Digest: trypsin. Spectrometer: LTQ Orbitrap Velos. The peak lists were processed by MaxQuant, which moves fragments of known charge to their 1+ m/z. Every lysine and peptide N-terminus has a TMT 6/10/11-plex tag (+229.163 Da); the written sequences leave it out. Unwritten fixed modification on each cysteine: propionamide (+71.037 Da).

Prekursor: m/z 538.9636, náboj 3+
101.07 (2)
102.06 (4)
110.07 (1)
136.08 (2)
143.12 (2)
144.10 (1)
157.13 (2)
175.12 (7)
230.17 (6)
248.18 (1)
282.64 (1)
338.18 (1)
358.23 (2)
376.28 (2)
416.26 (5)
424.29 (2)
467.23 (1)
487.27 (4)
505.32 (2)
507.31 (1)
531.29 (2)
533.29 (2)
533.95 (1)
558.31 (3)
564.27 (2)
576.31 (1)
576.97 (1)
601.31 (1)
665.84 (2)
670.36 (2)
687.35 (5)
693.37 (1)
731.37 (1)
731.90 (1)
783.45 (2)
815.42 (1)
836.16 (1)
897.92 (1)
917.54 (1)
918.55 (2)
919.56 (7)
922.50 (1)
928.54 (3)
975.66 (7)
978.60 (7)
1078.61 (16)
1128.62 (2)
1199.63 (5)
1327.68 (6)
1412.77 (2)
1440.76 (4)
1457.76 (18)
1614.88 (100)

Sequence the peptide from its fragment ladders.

Precursor m/z = 538.9636, charge = 3+, neutral mass = 1613.869 Da.

y series read C-terminus first; origin at water plus a proton (19.018):
y1 175.12: +156.10 = R
y3 416.26: +241.14 = maybe L/I + Q; order not shown
y4 531.29: +115.03 = a mass that would fit D
y 928.54: +397.25 = a gap, left open
y 1128.62: +200.08 = maybe A + E; order not shown
Gap between the last y ion and the whole peptide (MH+): 486.26 = maybe E + Q, after taking off the terminal +229.16; order not shown

b-ion ladder, read starting at the N-terminus, from a single proton (1.007):
b1 358.23: +357.22 = Q with the terminal +229.16
b2 487.27: +129.04 = E
b3 558.31: +71.04 = A
b4 687.35: +129.04 = E
b5 815.42: +128.07 = Q
b 1199.63: +384.21 = a gap, left open
b 1327.68: +128.05 = Q
b 1440.76: +113.08 = L/I
Spacing between the final b ion and MH+ minus water: 156.11 = R

Joining the ladders at b 815.42 and y 531.29: 269.17 = maybe L/I + R; order not shown

Reading, N- to C-terminus: QEAEQ[gap 269.17][gap 115.03]QLR (unresolved stretches are given as masses). Each L may be isoleucine.

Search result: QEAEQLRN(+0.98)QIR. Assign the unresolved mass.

269.17: LR, 269.185 by calculation
115.03: N(+0.98), 115.027 by calculation
The whole peptide comes to 1613.869 Da, against 1613.869 measured.

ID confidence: 0.98
Fragment ions: 101.07 [imm Q]; 102.06 [imm E]; 175.12 [y1]; 230.17 [whole tag]; 358.23 [b1]; 416.26 [y3]; 487.27 [b2]; 531.29 [y4]; 533.29 [p-NH3^3]; 558.31 [b3]; 670.36 [y5-NH3]; 687.35 [b4]; 783.45 [y6-NH3]; 815.42 [b5]; 928.54 [y7]; 1128.62 [y9]; 1199.63 [b8]; 1327.68 [b9]; 1412.77 [a10]; 1440.76 [b10]; 1614.88 [p]